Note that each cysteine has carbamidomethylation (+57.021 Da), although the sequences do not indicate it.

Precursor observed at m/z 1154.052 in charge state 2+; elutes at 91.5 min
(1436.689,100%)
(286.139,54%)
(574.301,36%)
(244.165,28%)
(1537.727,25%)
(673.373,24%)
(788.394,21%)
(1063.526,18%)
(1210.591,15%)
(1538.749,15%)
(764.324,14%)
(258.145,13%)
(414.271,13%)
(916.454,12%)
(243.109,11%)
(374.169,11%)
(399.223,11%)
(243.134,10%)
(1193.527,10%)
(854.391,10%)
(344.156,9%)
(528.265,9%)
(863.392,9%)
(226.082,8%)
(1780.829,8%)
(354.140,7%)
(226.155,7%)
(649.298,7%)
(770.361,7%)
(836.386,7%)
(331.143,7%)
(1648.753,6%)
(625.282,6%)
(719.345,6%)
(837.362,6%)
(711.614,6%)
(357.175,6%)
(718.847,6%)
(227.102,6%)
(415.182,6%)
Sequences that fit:
  DGLLENQTPEFFQDVCK(ac)PK: very high, 99%
Mods: acetylation on K17
Chemical formula: C102H155N25O34S
Calculated mass: 2306.0889 Da
Bond coverage: 13 of 18
Protein: Fatty acid synthase (FASN, P49327)
Protein positions: 1977-1995
Species: Homo sapiens
Observed mass: 2306.089 Da
Stretches of unproven order: D1-L3, N6-Q7, P9-E10, P18-K19
Ions assigned: 1436.69 y11, 286.14 b3, 574.30 y4, 244.17 y2, 1537.73 y12, 673.37 y5, 788.39 y6, 1063.53 y8, 1210.59 y9, 764.32 int. PEFFQD, 258.15 a3, 414.27 y3, 916.45 y7, 243.11 int. NQ, 374.17 int. PEF, 399.22 b4, 243.13 int. LE, 854.39 b8-NH3, 344.16 int. NQT, 528.27 b5, 226.16 y2-H2O, 649.30 int. PEFFQ, 770.36 b7, 331.14 int. CK(ac), 1648.75 y13-NH3, 625.28 b6-NH3, 719.35 y11++ isotope, 357.18 int. LEN, 718.85 y11++, 227.10 int. PE

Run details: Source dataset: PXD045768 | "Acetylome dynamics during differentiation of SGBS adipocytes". Taxonomy: Homo sapiens. Experimental condition: strain: SGBS; material: differentiating adipocytes (cells); treatment: adipogenic differentiation; extract: acetyl-lysine immunoaffinity enriched peptides. Proteolytic enzyme: trypsin. Instrument of acquisition: Q Exactive HF.